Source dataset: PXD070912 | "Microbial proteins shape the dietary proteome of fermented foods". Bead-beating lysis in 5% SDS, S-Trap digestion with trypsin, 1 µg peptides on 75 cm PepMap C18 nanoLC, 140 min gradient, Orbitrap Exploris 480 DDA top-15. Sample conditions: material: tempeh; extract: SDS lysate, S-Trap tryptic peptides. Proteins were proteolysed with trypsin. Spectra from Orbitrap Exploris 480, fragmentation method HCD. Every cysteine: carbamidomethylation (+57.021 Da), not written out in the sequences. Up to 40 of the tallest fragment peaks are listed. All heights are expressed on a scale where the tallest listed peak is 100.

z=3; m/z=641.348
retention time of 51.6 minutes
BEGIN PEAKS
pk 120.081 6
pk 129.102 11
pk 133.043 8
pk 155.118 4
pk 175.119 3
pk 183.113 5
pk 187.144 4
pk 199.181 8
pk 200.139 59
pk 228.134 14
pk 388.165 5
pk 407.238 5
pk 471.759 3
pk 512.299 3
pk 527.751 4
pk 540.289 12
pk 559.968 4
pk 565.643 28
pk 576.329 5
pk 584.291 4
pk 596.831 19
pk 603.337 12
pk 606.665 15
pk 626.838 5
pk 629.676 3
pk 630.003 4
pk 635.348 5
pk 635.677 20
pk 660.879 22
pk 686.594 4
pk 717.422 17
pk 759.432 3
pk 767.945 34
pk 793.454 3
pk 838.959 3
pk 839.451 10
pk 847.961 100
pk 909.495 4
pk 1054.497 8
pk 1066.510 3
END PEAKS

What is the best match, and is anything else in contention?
{"NICTLKLHENIARPSR": "very strong, 99%"}

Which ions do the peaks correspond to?
847.96 y14(2+)
200.14 a2
767.95 y13(2+)
565.64 y14(3+)
660.88 y11(2+)
635.68 p-NH3(3+)
596.83 y10(2+)
717.42 y12(2+)
228.13 b2
603.34 y15(3+)
540.29 y9(2+)
839.45 y14-NH3(2+)
133.04 Imm-C(cam)
407.24 y7(2+)
388.17 b3
635.35 p-H2O(3+)
584.29 b5-H2O
838.96 y14-H2O(2+)
512.30 y13(3+)
175.12 y1
759.43 y13-NH3(2+)
471.76 y8(2+)